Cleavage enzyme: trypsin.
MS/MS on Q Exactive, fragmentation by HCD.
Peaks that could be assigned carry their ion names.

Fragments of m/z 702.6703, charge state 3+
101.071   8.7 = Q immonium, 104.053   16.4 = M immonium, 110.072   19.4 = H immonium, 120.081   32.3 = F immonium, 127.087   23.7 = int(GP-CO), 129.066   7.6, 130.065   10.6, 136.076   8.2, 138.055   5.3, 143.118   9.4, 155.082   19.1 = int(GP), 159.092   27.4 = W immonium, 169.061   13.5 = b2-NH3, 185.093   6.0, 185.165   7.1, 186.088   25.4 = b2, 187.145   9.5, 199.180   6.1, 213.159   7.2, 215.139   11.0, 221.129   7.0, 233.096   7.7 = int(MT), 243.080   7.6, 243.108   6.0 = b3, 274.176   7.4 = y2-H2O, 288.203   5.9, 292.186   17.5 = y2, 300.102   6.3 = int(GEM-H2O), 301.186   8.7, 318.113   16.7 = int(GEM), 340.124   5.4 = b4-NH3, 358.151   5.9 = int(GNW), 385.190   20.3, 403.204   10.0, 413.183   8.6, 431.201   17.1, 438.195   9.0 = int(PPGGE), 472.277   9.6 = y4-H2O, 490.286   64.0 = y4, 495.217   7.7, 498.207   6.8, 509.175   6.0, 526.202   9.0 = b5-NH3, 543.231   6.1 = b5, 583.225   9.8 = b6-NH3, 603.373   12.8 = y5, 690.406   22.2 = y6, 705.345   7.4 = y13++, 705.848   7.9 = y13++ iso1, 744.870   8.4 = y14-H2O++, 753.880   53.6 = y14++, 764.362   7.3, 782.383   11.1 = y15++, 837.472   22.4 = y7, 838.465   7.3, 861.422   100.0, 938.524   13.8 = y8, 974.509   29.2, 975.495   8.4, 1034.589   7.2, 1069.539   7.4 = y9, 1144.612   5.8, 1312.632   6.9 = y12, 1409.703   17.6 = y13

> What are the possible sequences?
GQGNWGPPGGEMTFSIPTHK(+8.01), very strong

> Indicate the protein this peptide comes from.
Far upstream element-binding protein 2 (KHSRP, Q92945), residues 416 to 435.

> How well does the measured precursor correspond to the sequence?
Theory gives m/z 702.6699; the error is then +0.5 ppm.

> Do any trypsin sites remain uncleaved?
There are none.